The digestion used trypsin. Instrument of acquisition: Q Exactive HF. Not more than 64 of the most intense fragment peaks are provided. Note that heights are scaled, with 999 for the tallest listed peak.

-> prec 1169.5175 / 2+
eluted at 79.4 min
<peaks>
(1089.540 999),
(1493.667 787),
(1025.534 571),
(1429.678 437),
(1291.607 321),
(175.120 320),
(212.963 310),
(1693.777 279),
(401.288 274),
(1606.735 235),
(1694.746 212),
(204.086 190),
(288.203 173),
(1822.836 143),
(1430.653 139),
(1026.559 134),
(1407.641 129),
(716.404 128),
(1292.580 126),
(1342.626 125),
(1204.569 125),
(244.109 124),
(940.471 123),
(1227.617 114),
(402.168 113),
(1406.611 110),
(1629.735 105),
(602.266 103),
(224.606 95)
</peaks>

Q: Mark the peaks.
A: [(175.120, "y1 +R"), (288.203, "y2 +L"), (401.288, "y3 +L"), (716.404, "y5 +WE"), (1089.540, "y8 +PEM(ox)"), (1204.569, "y9 +D"), (1291.607, "y10 +S"), (1406.611, "y11 +D"), (1493.667, "y12 +S"), (1606.735, "y13 +L"), (1693.777, "y14 +S"), (1822.836, "y15 +E"), (244.109, "b2 +GW"), (1342.626, "y11-CH4SO")]

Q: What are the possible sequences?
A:
1. GWSGQESLSDSDPEM(ox)WELLR: near certain

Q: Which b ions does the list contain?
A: b2.

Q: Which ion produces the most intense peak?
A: It is y8 at m/z 1089.540: the last 8 residues (PEMWELLR), charge 1+.

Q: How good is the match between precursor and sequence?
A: theoretical_mz=1169.5182; error=-0.6 ppm.